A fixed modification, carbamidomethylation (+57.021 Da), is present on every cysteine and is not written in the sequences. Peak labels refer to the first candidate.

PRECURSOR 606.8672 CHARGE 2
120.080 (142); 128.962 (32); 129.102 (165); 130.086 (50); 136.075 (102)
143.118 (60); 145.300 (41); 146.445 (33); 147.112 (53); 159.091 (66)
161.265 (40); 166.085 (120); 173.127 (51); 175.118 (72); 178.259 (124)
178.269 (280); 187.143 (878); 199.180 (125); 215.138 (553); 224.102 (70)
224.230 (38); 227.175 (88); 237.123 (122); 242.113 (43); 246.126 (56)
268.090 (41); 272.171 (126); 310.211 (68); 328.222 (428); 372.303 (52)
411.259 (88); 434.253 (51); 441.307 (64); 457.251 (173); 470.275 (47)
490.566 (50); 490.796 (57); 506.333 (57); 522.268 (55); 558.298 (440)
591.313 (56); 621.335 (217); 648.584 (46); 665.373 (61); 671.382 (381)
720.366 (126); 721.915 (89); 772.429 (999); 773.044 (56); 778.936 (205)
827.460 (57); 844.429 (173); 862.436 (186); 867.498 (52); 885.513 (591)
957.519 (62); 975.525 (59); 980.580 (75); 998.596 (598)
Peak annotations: y1 = 175.118; y2 = 272.171; y4 = 457.251; y5 = 558.298; y6 = 671.382; y7 = 772.429; y8 = 885.513; y9 = 998.596; b2 = 215.138; b3 = 328.222; b4 = 441.307; y8-H2O = 867.498; y8-H2O(2+) = 434.253; y9-H2O = 980.580; y9-H2O(2+) = 490.796; b3-H2O = 310.211; a2 = 187.143; int(IL-CO) = 199.180; int(IL) = 227.175
Match: TILLTLTGQPR, very strong, 99%
Modifications: none
Molecular formula: C54H97N15O16
Calculated mass: 1211.7238 Da
Precursor error: -3.2 ppm
Explained intensity: 63%
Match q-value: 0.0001
Observed mass: 1211.720 Da

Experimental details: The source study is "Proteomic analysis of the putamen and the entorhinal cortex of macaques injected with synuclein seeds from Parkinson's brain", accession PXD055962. The sample: organism: Papio (baboon). Digestion of the proteins employed trypsin. Data were collected with HCD fragmentation on Orbitrap Fusion Lumos.